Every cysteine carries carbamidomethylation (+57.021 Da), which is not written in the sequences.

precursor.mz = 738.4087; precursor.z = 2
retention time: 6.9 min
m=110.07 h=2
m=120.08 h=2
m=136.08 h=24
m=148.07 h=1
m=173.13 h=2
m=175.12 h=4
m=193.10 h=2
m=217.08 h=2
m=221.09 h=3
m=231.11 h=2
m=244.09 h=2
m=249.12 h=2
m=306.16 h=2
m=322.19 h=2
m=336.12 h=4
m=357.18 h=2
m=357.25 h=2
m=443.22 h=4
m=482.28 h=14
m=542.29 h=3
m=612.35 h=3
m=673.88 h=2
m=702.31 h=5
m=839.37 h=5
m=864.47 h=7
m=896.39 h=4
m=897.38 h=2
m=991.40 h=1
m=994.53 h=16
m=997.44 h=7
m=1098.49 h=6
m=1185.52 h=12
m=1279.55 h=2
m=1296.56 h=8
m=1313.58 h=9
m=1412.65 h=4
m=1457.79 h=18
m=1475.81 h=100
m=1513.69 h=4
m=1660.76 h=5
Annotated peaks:
- precursor, 1475.81
- b9, 994.53
- y4, 482.28
- y8, 864.47
- y1, 175.12
- b5, 612.35
- y12²⁺, 673.88
- Imm-H, 110.07
- b2, 244.09
- b3, 357.18
Interpretation: ENLVRPGIDHLGR
Estimated confidence: 0.99
Elemental formula: C63H106N22O19; Error: +1.6 ppm; Share of listed intensity explained: 51%; Cleavages seen: 6 of 12; Precursor neutral mass: 1474.803 Da; Residues whose order the peaks leave open: V4-R5, P6-D9, H10-G12

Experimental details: Protease for the digest: trypsin. Mass spectrometer used: Orbitrap Fusion Lumos.